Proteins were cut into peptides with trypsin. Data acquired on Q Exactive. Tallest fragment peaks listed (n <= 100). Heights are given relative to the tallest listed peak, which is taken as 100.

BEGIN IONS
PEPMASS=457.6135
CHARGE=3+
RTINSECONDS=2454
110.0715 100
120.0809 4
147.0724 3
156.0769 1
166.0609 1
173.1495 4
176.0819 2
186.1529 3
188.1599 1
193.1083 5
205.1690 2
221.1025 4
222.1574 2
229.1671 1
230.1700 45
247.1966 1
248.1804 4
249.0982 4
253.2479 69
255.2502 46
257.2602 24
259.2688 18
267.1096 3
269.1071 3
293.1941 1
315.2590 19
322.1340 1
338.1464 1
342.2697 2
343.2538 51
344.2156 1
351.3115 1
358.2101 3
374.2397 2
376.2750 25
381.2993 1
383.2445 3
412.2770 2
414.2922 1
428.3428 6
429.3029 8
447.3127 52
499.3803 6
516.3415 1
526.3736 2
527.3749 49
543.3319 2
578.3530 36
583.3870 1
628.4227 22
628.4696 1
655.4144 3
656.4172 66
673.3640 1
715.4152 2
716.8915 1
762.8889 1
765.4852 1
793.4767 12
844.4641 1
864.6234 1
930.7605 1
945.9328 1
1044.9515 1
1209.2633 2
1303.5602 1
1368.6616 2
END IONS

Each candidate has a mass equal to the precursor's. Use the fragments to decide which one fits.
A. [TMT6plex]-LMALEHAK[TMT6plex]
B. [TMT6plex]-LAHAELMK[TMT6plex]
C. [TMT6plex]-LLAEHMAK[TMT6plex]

C, sequence [TMT6plex]-LLAEHMAK[TMT6plex].

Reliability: 99%
Peak annotations: 376.2750: y1, 447.3127: y2, 578.3530: y3, 715.4152: y4, 358.2101: y4++, 343.2538: b1, 527.3749: b3, 656.4172: b4, 793.4767: b5, 429.3029: y2-H2O, 315.2590: a1, 428.3428: a2, 499.3803: a3, 628.4227: a4, 765.4852: a5, 249.0982: int. EH-H2O, 267.1096: int. EH, 269.1071: int. HM, 338.1464: int. AEH, 110.0715: H immonium, 230.1700: tag ion